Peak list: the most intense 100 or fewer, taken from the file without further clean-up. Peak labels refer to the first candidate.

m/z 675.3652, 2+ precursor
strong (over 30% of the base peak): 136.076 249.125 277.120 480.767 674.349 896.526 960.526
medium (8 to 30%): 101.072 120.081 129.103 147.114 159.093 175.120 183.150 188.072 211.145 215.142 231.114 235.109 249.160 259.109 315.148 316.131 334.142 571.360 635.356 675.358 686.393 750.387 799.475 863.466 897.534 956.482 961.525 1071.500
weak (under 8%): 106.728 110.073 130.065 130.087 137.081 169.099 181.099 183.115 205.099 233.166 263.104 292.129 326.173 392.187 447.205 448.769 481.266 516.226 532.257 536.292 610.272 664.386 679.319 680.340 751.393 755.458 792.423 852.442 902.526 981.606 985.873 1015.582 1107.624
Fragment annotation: 175.120 -> y1 +R | 536.292 -> y4 +M(ox)LT | 635.356 -> y5 +V | 750.387 -> y6 +D | 863.466 -> y7 +L | 960.526 -> y8 +P | 480.767 -> y8 2+ | 277.120 -> b2 +EF | 571.360 -> y5-CH4SO | 686.393 -> y6-CH4SO | 799.475 -> y7-CH4SO | 896.526 -> y8-CH4SO | 448.769 -> y8-CH4SO 2+ | 259.109 -> b2-H2O | 249.125 -> a2 | 183.150 -> internal-IP-CO | 211.145 -> internal-IP | 215.142 -> internal-LT | 326.173 -> internal-PLD | 120.081 -> F immonium | 481.266 -> y8 2+ 13C | 751.393 -> y6 13C | 897.534 -> y8-CH4SO 13C | 961.525 -> y8 13C
Candidate: EFIPLDVM(ox)LTR
Reliability: confident, 99%
Modified residues: oxidation on M8
Chemical formula: C61H100N14O18S
Calculated monoisotopic mass: 1348.7061 Da
Cleavages seen: 7 of 10
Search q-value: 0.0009
Protein match: ABC1 family protein MCP2 (MCP2, Q06567)
Position in protein: 218-228
Stretches of unproven order: E1-F2, M8-T10

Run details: Organism(s): Saccharomyces cerevisiae. Sample conditions: material: mitochondria; genotype: fmp40 deletion; method: Orbitrap Exploris 480, DDA positive mode. The peptides result from digestion with trypsin. Peptide fragmentation: HCD.